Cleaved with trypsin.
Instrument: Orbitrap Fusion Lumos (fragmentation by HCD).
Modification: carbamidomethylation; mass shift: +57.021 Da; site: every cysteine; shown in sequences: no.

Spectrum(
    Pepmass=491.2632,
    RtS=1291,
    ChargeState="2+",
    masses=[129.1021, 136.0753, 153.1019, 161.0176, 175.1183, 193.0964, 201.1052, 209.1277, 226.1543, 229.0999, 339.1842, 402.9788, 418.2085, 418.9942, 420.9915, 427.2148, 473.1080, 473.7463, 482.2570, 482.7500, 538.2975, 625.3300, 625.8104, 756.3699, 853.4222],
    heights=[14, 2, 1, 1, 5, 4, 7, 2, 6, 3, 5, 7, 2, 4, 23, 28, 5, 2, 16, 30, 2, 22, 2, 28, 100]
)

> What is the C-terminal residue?
Arginine, symbol R.

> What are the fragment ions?
* 136.0753 = imm. Y
* 175.1183 = y1+
* 201.1052 = int PM-CO
* 209.1277 = b2-NH3+
* 226.1543 = b2+
* 229.0999 = int PM
* 339.1842 = b3-H2O+
* 418.2085 = y7-H2O++
* 427.2148 = y7++
* 482.2570 = precursor-H2O++
* 482.7500 = precursor-NH3++
* 538.2975 = y4+
* 625.3300 = y5+
* 756.3699 = y6+
* 853.4222 = y7+

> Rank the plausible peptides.
KPMSSYLR
Confidence in the match: 0.99
Other possibilities: none found

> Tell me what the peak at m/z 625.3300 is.
That peak, m/z 625.3300, is y5+: the last 5 residues (SSYLR), charge 1+.